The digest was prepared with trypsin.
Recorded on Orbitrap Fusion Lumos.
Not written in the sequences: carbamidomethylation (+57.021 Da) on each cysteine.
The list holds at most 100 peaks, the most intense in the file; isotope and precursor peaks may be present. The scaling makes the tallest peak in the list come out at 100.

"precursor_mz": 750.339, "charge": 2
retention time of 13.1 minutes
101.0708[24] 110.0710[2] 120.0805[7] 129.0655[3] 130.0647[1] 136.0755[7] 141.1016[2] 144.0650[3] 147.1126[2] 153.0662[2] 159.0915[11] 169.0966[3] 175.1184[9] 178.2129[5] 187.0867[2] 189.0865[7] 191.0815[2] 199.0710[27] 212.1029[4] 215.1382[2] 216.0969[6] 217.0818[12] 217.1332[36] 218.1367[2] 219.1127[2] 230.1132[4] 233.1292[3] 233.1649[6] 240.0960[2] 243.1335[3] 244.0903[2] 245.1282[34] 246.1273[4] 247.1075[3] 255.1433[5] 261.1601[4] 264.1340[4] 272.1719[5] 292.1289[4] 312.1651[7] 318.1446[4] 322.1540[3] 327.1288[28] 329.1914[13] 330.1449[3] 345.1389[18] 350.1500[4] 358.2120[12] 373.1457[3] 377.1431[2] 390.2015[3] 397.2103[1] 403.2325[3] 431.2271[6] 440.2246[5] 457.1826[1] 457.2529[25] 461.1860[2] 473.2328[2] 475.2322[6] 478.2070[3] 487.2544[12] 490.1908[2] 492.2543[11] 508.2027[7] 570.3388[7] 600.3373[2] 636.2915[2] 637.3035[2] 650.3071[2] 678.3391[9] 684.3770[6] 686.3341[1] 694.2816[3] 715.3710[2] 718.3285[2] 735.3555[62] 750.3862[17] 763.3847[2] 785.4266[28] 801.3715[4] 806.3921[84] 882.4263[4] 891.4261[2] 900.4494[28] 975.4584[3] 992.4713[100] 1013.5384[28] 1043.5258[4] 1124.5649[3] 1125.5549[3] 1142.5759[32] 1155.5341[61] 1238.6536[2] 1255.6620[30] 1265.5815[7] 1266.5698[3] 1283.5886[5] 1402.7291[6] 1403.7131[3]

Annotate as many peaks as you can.
992.4713 (y8); 806.3921 (y7); 735.3555 (y6); 1155.5341 (y9); 327.1288 (b3-H2O); 199.0710 (b2-H2O); 101.0708 (imm Q); 345.1389 (b3); 329.1914 (y3); 217.0818 (b2); 159.0915 (imm W); 492.2543 (y4); 175.1184 (y1); 678.3391 (y5); 136.0755 (imm Y); 312.1651 (y3-NH3); 189.0865 (a2); 508.2027 (b4); 475.2322 (y4-NH3); 255.1433 (y2-NH3); 1283.5886 (y10); 272.1719 (y2); 212.1029 (internal-TQ-H2O); 350.1500 (internal-YW); 264.1340 (internal-QY-CO); 230.1132 (internal-TQ); 318.1446 (internal-YGP); 292.1289 (internal-QY); 478.2070 (internal-QYW); 694.2816 (b5); 129.0655 (internal-AG); 322.1540 (internal-YW-CO); 718.3285 (y6-NH3); 490.1908 (b4-H2O)

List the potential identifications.
#1 DTQYWAGWYGPR 99%

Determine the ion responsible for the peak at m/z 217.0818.
The annotation at m/z 217.0818 is b2, which stands for the first 2 residues (DT), charge 1+.

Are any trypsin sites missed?
No missed cleavages.